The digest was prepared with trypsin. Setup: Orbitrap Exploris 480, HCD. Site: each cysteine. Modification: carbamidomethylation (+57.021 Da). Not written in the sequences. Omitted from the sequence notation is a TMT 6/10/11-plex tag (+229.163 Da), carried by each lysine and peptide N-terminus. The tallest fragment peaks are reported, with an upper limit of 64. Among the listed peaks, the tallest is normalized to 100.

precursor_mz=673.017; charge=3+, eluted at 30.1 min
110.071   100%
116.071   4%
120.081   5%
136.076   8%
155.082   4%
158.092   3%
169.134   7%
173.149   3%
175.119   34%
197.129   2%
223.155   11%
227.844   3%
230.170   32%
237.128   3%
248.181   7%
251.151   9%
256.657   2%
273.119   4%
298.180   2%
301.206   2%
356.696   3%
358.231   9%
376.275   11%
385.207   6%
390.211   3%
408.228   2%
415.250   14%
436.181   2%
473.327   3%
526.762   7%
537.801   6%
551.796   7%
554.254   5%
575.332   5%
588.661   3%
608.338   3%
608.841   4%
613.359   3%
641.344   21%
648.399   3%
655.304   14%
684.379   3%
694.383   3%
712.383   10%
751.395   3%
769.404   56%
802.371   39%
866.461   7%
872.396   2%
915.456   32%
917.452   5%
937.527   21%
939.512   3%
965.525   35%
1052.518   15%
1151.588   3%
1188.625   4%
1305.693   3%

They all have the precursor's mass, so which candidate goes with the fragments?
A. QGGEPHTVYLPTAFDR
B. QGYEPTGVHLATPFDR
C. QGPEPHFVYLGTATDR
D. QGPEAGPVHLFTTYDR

Answer D: QGPEAGPVHLFTTYDR.

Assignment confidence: confident, 99%
Ions assigned: 110.07 imm(H), 120.08 imm(F), 136.08 imm(Y), 155.08 GP internal, 158.09 y1-NH3+, 169.13 PV-CO internal, 175.12 y1+, 197.13 PV internal, 223.16 HL-CO internal, 230.17 cleaved tag, 251.15 HL internal, 273.12 y2-NH3+, 358.23 b1+, 415.25 b2+, 436.18 y3-NH3+, 526.76 y8++, 551.80 b9++, 554.25 y4+, 608.34 b10++, 641.34 b4+, 655.30 y5+, 712.38 b5+, 751.40 b6-H2O+, 769.40 b6+, 802.37 y6+, 866.46 b7+, 915.46 y7+, 937.53 a8+, 965.53 b8+, 1052.52 y8+, 1151.59 y9+